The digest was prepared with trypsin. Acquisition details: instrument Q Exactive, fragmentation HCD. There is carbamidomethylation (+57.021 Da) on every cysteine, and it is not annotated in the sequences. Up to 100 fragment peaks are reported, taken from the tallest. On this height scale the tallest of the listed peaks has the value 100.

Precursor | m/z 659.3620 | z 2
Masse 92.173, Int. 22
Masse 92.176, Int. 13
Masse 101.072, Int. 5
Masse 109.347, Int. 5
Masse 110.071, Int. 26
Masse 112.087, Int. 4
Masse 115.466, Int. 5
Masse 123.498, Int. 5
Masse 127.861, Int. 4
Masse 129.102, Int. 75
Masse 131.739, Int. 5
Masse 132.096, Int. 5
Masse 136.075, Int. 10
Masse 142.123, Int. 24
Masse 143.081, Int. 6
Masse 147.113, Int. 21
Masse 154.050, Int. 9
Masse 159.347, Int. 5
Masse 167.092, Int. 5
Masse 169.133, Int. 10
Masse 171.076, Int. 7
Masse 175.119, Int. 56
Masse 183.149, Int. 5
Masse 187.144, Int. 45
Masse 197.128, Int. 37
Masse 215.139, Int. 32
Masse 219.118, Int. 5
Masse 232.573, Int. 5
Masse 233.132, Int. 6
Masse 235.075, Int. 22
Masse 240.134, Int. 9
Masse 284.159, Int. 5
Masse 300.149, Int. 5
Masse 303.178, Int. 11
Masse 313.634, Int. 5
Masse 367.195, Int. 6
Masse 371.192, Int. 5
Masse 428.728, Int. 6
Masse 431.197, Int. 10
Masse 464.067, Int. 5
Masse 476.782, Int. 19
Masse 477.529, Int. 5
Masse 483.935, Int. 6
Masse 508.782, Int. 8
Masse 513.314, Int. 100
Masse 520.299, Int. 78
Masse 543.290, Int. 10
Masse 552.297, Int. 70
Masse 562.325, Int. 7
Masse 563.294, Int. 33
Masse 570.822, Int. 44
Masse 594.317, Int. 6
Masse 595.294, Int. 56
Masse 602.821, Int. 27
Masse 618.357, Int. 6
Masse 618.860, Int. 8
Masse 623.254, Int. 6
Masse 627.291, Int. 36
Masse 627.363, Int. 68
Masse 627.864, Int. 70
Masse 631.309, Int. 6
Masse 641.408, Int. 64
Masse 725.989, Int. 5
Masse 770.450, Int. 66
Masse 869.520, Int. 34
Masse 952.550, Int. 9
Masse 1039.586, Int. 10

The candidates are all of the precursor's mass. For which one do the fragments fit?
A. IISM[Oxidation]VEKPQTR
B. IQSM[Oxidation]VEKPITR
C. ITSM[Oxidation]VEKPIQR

Pick C, ITSM[Oxidation]VEKPIQR. b and y ions with a match: 2 for A, 2 for B and 10 for C.

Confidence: near certain, 99%
Fragment ions:
175.119: y1+
303.178: y2+
513.314: y4+
641.408: y5+
770.450: y6+
869.520: y7+
508.782: y8++
552.297: y9++
602.821: y10++
215.139: b2+
952.550: y8-CH4SO+
476.782: y8-CH4SO++
1039.586: y9-CH4SO+
520.299: y9-CH4SO++
543.290: y9-H2O++
570.822: y10-CH4SO++
197.128: b2-H2O+
284.159: b3-H2O+
431.197: b4-H2O+
187.144: a2+
627.363: parent-CH4SO++
235.075: int SM[Oxidation]
101.072: immonium Q
112.087: immonium R-NH3
627.864: parent-CH4SO++ isotope